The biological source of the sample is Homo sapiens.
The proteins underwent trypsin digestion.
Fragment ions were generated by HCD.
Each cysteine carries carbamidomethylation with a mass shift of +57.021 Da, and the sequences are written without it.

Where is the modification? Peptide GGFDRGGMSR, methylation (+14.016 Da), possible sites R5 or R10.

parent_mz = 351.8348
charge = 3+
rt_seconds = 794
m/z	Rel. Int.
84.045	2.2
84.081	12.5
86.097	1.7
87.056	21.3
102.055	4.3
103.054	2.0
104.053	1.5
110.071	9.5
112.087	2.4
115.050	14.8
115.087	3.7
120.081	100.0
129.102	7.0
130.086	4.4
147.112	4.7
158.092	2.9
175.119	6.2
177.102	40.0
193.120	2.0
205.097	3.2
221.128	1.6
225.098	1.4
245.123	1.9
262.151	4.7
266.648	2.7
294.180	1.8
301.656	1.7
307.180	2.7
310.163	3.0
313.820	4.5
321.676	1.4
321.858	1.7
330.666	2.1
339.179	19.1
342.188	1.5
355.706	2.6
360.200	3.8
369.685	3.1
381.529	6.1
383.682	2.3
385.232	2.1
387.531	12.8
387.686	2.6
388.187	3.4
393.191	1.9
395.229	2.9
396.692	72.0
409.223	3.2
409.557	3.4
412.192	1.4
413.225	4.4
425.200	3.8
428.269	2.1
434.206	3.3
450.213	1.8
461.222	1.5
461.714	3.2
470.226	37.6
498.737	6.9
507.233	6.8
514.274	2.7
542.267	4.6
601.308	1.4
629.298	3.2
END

Localization to R5 is in line with y1 at 175.119, y2 at 262.151 and y5 at 507.233; localization to R10 is not. The site is R5, that is, GGFDR[Methyl]GGMSR.

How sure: very strong, 99%
Assigned peaks:
175.119  y1
262.151  y2
393.191  y3
450.213  y4
507.233  y5
339.179  y6++
396.692  y7++
470.226  y8++
313.820  y8+++
498.737  y9++
115.050  b2
158.092  y1-NH3
245.123  y2-NH3
330.666  y6-NH3++
387.686  y7-H2O++
461.222  y8-H2O++
461.714  y8-NH3++
87.056  a2
177.102  internal-GF-CO
205.097  internal-GF
104.053  M immonium
112.087  R-NH3 immonium
120.081  F immonium